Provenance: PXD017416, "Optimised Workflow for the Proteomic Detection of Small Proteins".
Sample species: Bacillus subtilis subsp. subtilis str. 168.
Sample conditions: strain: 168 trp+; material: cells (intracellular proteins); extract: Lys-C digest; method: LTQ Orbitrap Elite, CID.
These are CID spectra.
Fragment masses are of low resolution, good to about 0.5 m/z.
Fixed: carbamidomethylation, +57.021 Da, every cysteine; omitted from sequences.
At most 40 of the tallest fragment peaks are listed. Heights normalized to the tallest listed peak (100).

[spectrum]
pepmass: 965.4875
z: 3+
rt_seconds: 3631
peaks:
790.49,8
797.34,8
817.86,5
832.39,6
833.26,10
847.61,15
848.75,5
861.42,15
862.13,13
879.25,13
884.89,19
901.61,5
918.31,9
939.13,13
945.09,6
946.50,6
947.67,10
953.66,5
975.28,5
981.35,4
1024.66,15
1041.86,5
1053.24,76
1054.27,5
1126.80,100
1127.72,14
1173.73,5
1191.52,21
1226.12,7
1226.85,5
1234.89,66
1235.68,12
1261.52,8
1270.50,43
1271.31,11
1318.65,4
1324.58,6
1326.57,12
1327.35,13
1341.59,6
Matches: {"LEIASEFGVNLGADTTSRAN(+0.98)GSVGGEITK": "high"}
Mods: deamidation on N20 | Monoisotopic mass: 2893.4305 Da | Intensity explained: 68% | Backbone bonds with an ion: 9 of 28 | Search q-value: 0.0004 | Observed mass: 2893.441 Da
Fragment annotation:
833.26  y17++
861.42  y18++
918.31  y19++
975.28  y20++
1126.80  y23++
1191.52  y24++
1234.89  y25++
1270.50  y26++
1326.57  y27++
884.89  y27+++
946.50  b9
1173.73  b11
847.61  y9 or b8
1024.66  y21++ or b20++
1053.24  y22++ or b21++